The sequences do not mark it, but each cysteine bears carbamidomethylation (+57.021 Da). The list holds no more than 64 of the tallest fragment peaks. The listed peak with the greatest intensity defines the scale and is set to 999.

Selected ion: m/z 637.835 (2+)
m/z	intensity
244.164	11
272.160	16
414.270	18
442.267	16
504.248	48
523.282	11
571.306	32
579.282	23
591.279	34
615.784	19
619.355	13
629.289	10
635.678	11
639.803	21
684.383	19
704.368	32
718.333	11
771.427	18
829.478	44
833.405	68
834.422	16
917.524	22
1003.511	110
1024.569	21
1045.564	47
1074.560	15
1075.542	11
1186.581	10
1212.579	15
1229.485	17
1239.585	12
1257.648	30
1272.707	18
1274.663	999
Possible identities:
#1 K[+72.0211]AGLELSPEMK: 0.90
From protein: Calbindin (Calb1, P12658) | Taxon: Mus musculus | Order taken from the database: G3-L4, P8-K11
Marked peaks: [(1274.663, "precursor"), (1003.511, "y9"), (833.405, "y7"), (504.248, "y4"), (591.279, "y5"), (571.306, "b5"), (704.368, "y6"), (684.383, "b6"), (414.270, "a4"), (771.427, "b7"), (272.160, "b2"), (442.267, "b4"), (1074.560, "y10"), (244.164, "a2")]

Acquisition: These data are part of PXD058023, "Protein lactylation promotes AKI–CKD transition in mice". Taxonomy: Mus musculus. Recorded for this sample: material: kidney. Digested with trypsin. Analysis was carried out on timsTOF Pro. Fragment peaks have been charge-reduced to 1+ wherever their charge could be determined.